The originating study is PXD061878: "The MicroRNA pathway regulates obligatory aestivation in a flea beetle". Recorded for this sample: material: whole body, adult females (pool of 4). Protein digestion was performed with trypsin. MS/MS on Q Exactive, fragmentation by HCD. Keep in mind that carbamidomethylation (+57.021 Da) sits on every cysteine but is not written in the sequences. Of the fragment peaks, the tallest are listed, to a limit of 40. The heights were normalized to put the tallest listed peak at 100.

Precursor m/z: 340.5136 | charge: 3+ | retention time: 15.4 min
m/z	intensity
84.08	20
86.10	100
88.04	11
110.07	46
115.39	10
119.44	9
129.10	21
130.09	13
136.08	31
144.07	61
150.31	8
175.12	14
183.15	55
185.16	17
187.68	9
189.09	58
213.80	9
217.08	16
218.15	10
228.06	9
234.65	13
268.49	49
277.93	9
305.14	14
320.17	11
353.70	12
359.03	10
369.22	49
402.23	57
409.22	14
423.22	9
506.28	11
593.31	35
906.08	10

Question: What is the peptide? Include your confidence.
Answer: DTPISHPPR
Reliability: secure, 99%
Not ruled out: none

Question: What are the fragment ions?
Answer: {"immonium L/I": 86.10, "a2": 189.09, "y7++": 402.23, "y3": 369.22, "y7+++": 268.49, "immonium H": 110.07, "y5": 593.31, "b2": 217.08, "y1": 175.12, "y6++": 353.70, "y4": 506.28, "a1": 88.04, "b8++": 423.22}